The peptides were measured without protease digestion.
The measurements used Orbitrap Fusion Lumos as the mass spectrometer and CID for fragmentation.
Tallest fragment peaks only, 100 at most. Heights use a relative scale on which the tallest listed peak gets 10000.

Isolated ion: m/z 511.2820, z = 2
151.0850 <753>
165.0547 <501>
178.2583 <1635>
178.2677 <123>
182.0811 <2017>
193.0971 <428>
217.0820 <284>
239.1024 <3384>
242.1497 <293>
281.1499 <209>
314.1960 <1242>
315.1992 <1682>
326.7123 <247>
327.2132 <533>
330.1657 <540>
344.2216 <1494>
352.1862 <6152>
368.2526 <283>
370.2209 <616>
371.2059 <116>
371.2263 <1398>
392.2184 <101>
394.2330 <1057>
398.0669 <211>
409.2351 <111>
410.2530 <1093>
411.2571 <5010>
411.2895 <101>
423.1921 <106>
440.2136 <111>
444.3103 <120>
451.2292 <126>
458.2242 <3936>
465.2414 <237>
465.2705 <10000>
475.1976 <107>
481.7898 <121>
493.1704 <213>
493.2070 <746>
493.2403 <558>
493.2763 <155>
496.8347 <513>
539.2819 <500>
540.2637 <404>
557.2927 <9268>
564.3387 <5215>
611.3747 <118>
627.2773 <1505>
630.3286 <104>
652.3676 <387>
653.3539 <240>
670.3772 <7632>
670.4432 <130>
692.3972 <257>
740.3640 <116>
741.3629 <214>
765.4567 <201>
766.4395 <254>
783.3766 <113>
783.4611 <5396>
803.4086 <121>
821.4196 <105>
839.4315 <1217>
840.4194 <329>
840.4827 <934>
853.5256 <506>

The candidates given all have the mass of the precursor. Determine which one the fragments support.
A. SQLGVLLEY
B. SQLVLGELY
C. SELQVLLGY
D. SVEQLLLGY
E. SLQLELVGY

Answer: C

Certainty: very high, 99%
Fragment ions:
| m/z | ion |
|---|---|
| 182.0811 | y1 |
| 217.0820 | b2 |
| 239.1024 | y2 |
| 242.1497 | int LQ |
| 330.1657 | b3 |
| 352.1862 | y3 |
| 440.2136 | b4-H2O |
| 458.2242 | b4 |
| 465.2705 | y4 |
| 539.2819 | b5-H2O |
| 540.2637 | b5-NH3 |
| 557.2927 | b5 |
| 564.3387 | y5 |
| 652.3676 | b6-H2O |
| 653.3539 | b6-NH3 |
| 670.3772 | b6 |
| 692.3972 | y6 |
| 765.4567 | b7-H2O |
| 766.4395 | b7-NH3 |
| 783.4611 | b7 |
| 840.4827 | b8 |
Another precursor seems to contribute: STFSGFLVY, charge 2, m/z 510.76; its peaks: y2 281.1499, y3 394.2330, b6 627.2773, b7 740.3640, b8 839.4315